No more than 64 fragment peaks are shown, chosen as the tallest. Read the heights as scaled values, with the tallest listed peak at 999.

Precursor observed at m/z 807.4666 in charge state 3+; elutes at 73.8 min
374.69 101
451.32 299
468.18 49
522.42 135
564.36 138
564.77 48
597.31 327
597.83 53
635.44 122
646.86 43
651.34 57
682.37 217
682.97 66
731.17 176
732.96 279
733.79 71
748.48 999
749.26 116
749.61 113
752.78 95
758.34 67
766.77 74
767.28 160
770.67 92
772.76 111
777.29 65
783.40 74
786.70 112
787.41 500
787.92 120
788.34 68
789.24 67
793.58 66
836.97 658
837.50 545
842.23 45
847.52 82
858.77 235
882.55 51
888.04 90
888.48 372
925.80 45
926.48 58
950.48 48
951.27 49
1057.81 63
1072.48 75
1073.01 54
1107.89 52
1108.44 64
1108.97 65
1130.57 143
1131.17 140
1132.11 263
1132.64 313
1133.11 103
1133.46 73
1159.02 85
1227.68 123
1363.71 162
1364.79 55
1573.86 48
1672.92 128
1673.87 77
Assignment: (tmtpro)-YPRPYPDVAPIVPEAK(tmtpro) (confidence 99%)
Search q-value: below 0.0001 | Order taken from the database: P2-D7
Explained peaks:
| m/z | ion |
|---|---|
| 374.69 | y4 2+ |
| 451.32 | y1 |
| 468.18 | b1 |
| 522.42 | y2 |
| 564.77 | y8 2+ |
| 597.31 | b7 2+ |
| 646.86 | b8 2+ |
| 651.34 | y3 |
| 682.37 | b9 2+ |
| 731.17 | b10 2+ |
| 748.48 | y4 |
| 787.41 | b11 2+ |
| 836.97 | b12 2+ |
| 847.52 | y5 |
| 950.48 | b14 2+ |
| 1227.68 | y9 |
| 1363.71 | b9 |
| 1364.79 | b9 13C |
| 1573.86 | b11 |
| 1672.92 | b12 |
| 1673.87 | b12 13C |

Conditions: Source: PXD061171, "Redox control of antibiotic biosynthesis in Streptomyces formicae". The sample was prepared from Streptomyces formicae. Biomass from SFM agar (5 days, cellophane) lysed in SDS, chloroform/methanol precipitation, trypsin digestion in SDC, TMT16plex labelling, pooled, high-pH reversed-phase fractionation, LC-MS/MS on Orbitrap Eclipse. Sample details: material: whole-cell biomass; medium: SFM agar; time: 5 days growth. Digestion: trypsin. The peptide ions were fragmented by CID; the mass spectrometer was Orbitrap Eclipse. Expect fragment mass errors of up to 0.5 m/z.